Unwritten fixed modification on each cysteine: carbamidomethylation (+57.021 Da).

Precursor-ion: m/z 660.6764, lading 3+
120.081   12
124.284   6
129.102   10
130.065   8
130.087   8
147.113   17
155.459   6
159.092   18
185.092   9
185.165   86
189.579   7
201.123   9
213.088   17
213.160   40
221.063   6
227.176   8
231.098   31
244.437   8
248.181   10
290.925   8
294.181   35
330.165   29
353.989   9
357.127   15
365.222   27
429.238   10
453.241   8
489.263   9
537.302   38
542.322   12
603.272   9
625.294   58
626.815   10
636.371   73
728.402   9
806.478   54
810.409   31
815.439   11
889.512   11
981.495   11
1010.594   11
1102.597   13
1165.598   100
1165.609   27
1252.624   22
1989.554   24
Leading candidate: LVTEVWSPDM[Oxidation]GLVTAAFK - 99%
Mods: oxidation on M10; Chemical formula: C91H142N20O27S; Calculated mass: 1979.0074 Da; Explained intensity: 71%; Cleavages seen: 10 of 17; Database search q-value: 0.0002; Order not fixed by the main ion series: L1-V2, T3-V5, P8-M10, G11-L12, T14-A15
Fragment ions:
1165.598 y11
185.165 a2
636.371 y6
806.478 y8
213.160 b2
537.302 y5
294.181 y2
231.098 int. TE
330.165 int. VTE
365.222 y3
1252.624 y12
159.092 immonium W
147.113 y1
213.088 int. PD
542.322 b5
120.081 immonium F
815.439 b7
889.512 y9-CH4SO
129.102 y1-H2O
429.238 int. VTEV
626.815 y12^2+
728.402 b6
201.123 int. VT
185.092 int. SP
130.087 y1-NH3

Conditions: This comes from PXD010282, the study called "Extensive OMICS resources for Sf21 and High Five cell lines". The study covers Spodoptera frugiperda and Trichoplusia ni. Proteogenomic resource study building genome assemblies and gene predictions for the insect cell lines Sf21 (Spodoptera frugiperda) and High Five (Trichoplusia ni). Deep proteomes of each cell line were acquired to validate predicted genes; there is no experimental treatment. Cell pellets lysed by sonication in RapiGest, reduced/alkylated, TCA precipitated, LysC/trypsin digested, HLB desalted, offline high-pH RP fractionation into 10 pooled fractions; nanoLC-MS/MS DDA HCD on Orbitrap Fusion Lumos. Experimental condition: strain: High Five; material: cells; extract: tryptic peptides, high pH reversed-phase prefractionated; method: MaxQuant Andromeda peak list, HCD FTMS. For digestion, trypsin was used. Peaks come from MaxQuant's processed lists, in which most multiply charged fragments are given as 1+.